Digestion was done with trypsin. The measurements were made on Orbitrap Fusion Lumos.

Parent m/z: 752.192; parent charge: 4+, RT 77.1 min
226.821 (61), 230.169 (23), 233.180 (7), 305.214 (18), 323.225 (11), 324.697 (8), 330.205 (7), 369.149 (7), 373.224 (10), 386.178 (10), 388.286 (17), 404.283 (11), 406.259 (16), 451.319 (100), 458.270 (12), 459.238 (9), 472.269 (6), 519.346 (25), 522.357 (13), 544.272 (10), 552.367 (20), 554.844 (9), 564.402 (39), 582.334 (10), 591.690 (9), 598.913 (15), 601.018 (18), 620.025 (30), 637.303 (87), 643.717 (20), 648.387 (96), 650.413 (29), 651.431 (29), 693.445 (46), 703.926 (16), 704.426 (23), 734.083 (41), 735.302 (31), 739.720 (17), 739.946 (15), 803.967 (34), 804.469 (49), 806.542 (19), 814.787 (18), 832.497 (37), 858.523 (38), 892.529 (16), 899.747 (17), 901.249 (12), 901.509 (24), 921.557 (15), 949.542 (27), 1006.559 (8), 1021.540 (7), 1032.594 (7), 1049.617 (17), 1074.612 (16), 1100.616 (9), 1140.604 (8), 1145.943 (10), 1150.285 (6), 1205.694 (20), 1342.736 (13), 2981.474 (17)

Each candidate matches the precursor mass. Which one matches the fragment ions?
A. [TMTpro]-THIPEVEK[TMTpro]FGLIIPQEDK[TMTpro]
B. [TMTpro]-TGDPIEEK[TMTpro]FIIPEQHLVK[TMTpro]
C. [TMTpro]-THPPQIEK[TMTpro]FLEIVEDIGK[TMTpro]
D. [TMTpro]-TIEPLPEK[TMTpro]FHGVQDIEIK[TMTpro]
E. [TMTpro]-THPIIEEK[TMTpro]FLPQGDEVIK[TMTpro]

D, that is, [TMTpro]-TIEPLPEK[TMTpro]FHGVQDIEIK[TMTpro]. Counting the matched b and y ions gives 2 for A, 2 for B, 3 for C, 17 for D and 4 for E.

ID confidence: 99%
Identified fragments: 451.319 -> y1; 648.387 -> b3; 693.445 -> y3; 734.083 -> b14+++; 564.402 -> y2; 858.523 -> b5; 832.497 -> b9++; 620.025 -> b11+++; 519.346 -> b2; 1205.694 -> y8; 814.787 -> b16+++; 305.214 -> whole tag; 601.018 -> b10+++; 1049.617 -> y6; 1074.612 -> y13++; 406.259 -> b1; 921.557 -> y5; 1100.616 -> b14++; 1032.594 -> y6-NH3